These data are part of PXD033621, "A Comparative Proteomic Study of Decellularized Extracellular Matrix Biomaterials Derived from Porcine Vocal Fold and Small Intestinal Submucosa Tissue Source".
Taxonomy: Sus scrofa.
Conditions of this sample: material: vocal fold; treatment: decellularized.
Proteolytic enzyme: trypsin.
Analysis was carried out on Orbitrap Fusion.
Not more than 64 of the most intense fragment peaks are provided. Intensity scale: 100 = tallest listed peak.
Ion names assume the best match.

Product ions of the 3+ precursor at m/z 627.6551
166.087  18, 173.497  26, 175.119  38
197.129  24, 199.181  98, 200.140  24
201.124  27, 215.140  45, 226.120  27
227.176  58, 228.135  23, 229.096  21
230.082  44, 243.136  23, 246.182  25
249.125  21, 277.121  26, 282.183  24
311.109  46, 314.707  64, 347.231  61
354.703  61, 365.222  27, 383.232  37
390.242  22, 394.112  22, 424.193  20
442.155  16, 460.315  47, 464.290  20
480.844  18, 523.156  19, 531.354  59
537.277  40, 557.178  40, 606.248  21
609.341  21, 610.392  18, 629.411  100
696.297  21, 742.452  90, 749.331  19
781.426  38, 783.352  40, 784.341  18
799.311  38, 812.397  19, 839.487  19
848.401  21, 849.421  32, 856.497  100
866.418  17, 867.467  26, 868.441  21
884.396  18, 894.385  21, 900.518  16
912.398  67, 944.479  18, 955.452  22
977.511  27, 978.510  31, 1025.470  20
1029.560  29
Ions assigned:
mz,ion
246.182,y2
347.231,y3
460.315,y4
531.354,y5
314.707,y6++
742.452,y7
856.497,y8
227.176,b2
390.242,b3
537.277,b4
783.352,b6
912.398,b7
1025.470,b8
610.392,y6-H2O
894.385,b7-H2O
199.181,a2
884.396,a7
282.183,internal-PAL
383.232,internal-PALT
394.112,internal-M(+15.99)MD
424.193,internal-LYM(+15.99)
523.156,internal-M(+15.99)MDE
557.178,internal-YM(+15.99)MD
Best hit: ILYM(+15.99)MDEINNPALTVK
Chance of being right: 85%
Runners-up: ILYMM(+15.99)DEINNPALTVK, 15%
The fragments leave the site open.
Monoisotopic mass: 1879.9424 Da
Backbone bonds with an ion: 12 of 15
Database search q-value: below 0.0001
Observed mass: 1879.943 Da
Stretches of unproven order: M5-D6, V15-K16